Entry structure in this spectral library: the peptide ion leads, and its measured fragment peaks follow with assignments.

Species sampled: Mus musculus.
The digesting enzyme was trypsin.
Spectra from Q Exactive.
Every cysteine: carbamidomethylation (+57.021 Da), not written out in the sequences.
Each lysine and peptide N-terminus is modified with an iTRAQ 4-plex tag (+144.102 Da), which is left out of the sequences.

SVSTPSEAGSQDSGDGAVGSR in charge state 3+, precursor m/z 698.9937
<p m="101.071" h="19.7"/> = Imm-Q
<p m="101.088" h="19.2"/>
<p m="102.055" h="38.0"/> = Imm-E
<p m="102.105" h="5.5"/>
<p m="110.072" h="36.2"/>
<p m="112.087" h="8.1"/> = Imm-R-NH3
<p m="112.095" h="8.0"/>
<p m="129.066" h="8.7"/> = AG internal
<p m="139.087" h="6.0"/>
<p m="145.061" h="17.1"/> = GS internal
<p m="145.109" h="31.5"/> = whole tag
<p m="157.097" h="5.9"/> = VG internal
<p m="158.093" h="17.5"/> = y1-NH3
<p m="163.119" h="5.7"/>
<p m="167.082" h="17.2"/> = PS-H2O internal
<p m="175.119" h="72.8"/> = y1
<p m="185.092" h="12.1"/> = PS internal
<p m="198.087" h="5.5"/> = SQ-H2O internal
<p m="199.072" h="16.0"/>
<p m="216.098" h="6.3"/> = SQ internal
<p m="227.066" h="6.3"/>
<p m="228.181" h="6.2"/>
<p m="232.140" h="29.1"/> = b1
<p m="239.095" h="14.7"/>
<p m="239.162" h="7.3"/>
<p m="244.092" h="7.4"/> = QD internal
<p m="273.696" h="7.6"/>
<p m="274.186" h="11.9"/>
<p m="291.214" h="32.1"/>
<p m="301.198" h="6.6"/>
<p m="302.147" h="8.2"/> = y3-NH3
<p m="314.134" h="7.6"/> = PSE internal
<p m="319.173" h="42.4"/> = y3
<p m="331.209" h="30.2"/> = b2
<p m="343.187" h="6.2"/>
<p m="400.232" h="27.8"/> = b3-H2O
<p m="401.213" h="6.6"/> = y4-NH3
<p m="407.707" h="23.4"/>
<p m="418.242" h="43.4"/> = b3
<p m="443.228" h="5.8"/>
<p m="457.254" h="7.3"/>
<p m="483.269" h="44.5"/>
<p m="485.163" h="7.6"/>
<p m="489.279" h="5.9"/> = y5
<p m="501.279" h="60.4"/> = b4-H2O
<p m="519.290" h="54.3"/> = b4
<p m="526.311" h="12.6"/>
<p m="542.769" h="6.4"/>
<p m="546.299" h="100.0"/> = y6
<p m="600.843" h="5.6"/>
<p m="631.235" h="6.2"/>
<p m="661.328" h="17.1"/> = y7
<p m="685.363" h="26.6"/> = b6-H2O
<p m="703.374" h="15.5"/> = b6
<p m="718.348" h="31.7"/> = y8
<p m="805.380" h="62.0"/> = y9
<p m="814.405" h="15.6"/> = b7-H2O
<p m="832.413" h="19.8"/> = b7
<p m="902.390" h="5.9"/> = y10-H2O
<p m="903.379" h="6.0"/> = y10-NH3
<p m="903.461" h="6.3"/> = b8
<p m="920.408" h="46.1"/> = y10
<p m="1031.437" h="8.5"/> = y11-NH3
<p m="1048.465" h="5.6"/> = y11
Match probability: 99%

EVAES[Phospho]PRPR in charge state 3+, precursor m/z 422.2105
<p m="102.055" h="11.7"/> = Imm-E
<p m="110.072" h="18.8"/>
<p m="112.087" h="18.2"/> = Imm-R-NH3
<p m="113.071" h="8.6"/>
<p m="120.081" h="5.8"/>
<p m="140.082" h="11.4"/>
<p m="143.118" h="2.6"/>
<p m="145.109" h="11.3"/> = whole tag
<p m="145.114" h="6.3"/>
<p m="158.093" h="6.7"/> = y1-NH3
<p m="175.119" h="41.1"/> = y1
<p m="183.113" h="9.3"/>
<p m="185.104" h="5.5"/>
<p m="194.129" h="2.3"/>
<p m="195.113" h="2.2"/>
<p m="201.123" h="18.7"/>
<p m="205.068" h="2.2"/>
<p m="212.139" h="5.5"/>
<p m="229.118" h="2.5"/>
<p m="237.135" h="4.4"/>
<p m="246.159" h="10.8"/> = a1
<p m="250.119" h="6.8"/>
<p m="250.141" h="6.5"/>
<p m="254.161" h="15.3"/> = y2-H2O
<p m="254.653" h="16.1"/> = y4-NH3++
<p m="255.144" h="12.2"/> = y2-NH3
<p m="263.167" h="100.0"/> = y4++
<p m="272.172" h="50.9"/> = y2
<p m="274.153" h="28.8"/> = b1
<p m="285.678" h="2.4"/>
<p m="289.164" h="11.0"/>
<p m="291.217" h="2.2"/>
<p m="297.677" h="13.2"/> = y5-H3PO4++
<p m="306.682" h="2.3"/>
<p m="345.226" h="6.5"/> = a2
<p m="359.203" h="5.0"/>
<p m="362.198" h="4.9"/> = y6-H3PO4++
<p m="368.241" h="4.4"/>
<p m="369.224" h="8.2"/>
<p m="373.221" h="26.4"/> = b2
<p m="378.206" h="2.3"/>
<p m="383.547" h="5.4"/>
<p m="389.552" h="68.9"/> = prec-H3PO4+++
<p m="395.556" h="14.0"/>
<p m="397.717" h="15.1"/> = y7-H3PO4++
<p m="411.246" h="6.9"/> = y3-NH3
<p m="438.247" h="2.3"/>
<p m="444.259" h="26.3"/> = b3
<p m="447.251" h="18.7"/> = y8-H3PO4++
<p m="502.767" h="11.9"/>
<p m="505.774" h="5.2"/>
<p m="508.299" h="9.6"/> = y4-NH3
<p m="511.773" h="24.5"/>
<p m="520.779" h="4.3"/>
<p m="525.327" h="2.6"/> = y4
<p m="569.314" h="4.3"/>
<p m="573.302" h="4.5"/> = b4
<p m="577.322" h="2.4"/>
<p m="642.324" h="8.2"/> = b5-H3PO4
<p m="688.352" h="4.6"/>
<p m="706.363" h="6.2"/>
<p m="723.383" h="2.2"/>
<p m="777.402" h="8.5"/>
<p m="794.431" h="8.3"/> = y7-H3PO4
Match probability: 99%

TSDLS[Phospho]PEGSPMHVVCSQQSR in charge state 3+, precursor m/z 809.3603
<p m="101.071" h="8.4"/> = Imm-Q
<p m="102.055" h="8.0"/> = Imm-E
<p m="104.053" h="7.9"/> = Imm-M
<p m="110.072" h="100.0"/> = Imm-H
<p m="112.087" h="9.6"/> = Imm-R-NH3
<p m="120.081" h="7.5"/>
<p m="133.061" h="3.2"/>
<p m="136.076" h="8.9"/>
<p m="145.109" h="20.7"/> = whole tag
<p m="145.114" h="8.9"/>
<p m="155.082" h="4.1"/>
<p m="158.092" h="8.2"/> = y1-NH3
<p m="163.120" h="3.7"/>
<p m="167.082" h="4.0"/> = SP-H2O internal
<p m="169.097" h="3.7"/>
<p m="175.119" h="38.9"/> = y1
<p m="181.097" h="3.1"/>
<p m="185.092" h="3.9"/> = SP internal
<p m="209.140" h="7.3"/> = HV-CO internal
<p m="218.163" h="8.9"/> = a1
<p m="227.103" h="3.6"/> = PE internal
<p m="228.182" h="3.7"/>
<p m="232.139" h="3.6"/>
<p m="237.135" h="10.6"/> = HV internal
<p m="239.162" h="6.6"/>
<p m="246.157" h="3.7"/> = b1
<p m="272.172" h="7.0"/>
<p m="291.215" h="22.8"/>
<p m="301.201" h="8.0"/>
<p m="307.115" h="7.7"/>
<p m="327.130" h="3.7"/>
<p m="338.164" h="3.1"/>
<p m="341.188" h="4.0"/>
<p m="350.193" h="17.6"/>
<p m="366.159" h="3.5"/> = PMH internal
<p m="367.263" h="3.7"/>
<p m="372.238" h="3.8"/>
<p m="388.269" h="3.5"/>
<p m="448.217" h="35.5"/> = b3
<p m="491.733" h="11.5"/>
<p m="500.739" h="3.1"/>
<p m="536.816" h="7.8"/>
<p m="550.770" h="11.9"/> = y9++
<p m="561.298" h="3.1"/> = b4
<p m="605.298" h="12.0"/> = y5
<p m="607.320" h="12.6"/>
<p m="630.322" h="30.8"/> = b5-H3PO4
<p m="664.817" h="7.6"/> = y11++
<p m="669.317" h="10.0"/>
<p m="683.820" h="3.3"/>
<p m="703.393" h="3.1"/>
<p m="743.469" h="6.6"/>
<p m="765.330" h="27.5"/> = y6
<p m="849.887" h="3.8"/> = y15++
<p m="856.421" h="7.8"/> = b7-H3PO4
<p m="864.399" h="65.6"/> = y7
<p m="907.472" h="3.4"/>
<p m="963.467" h="40.2"/> = y8
<p m="982.458" h="10.7"/>
<p m="1000.467" h="10.3"/> = b9-H3PO4
<p m="1093.496" h="3.1"/>
<p m="1100.527" h="16.4"/> = y9
<p m="1117.593" h="3.2"/>
<p m="1328.617" h="10.1"/> = y11
Match probability: 98%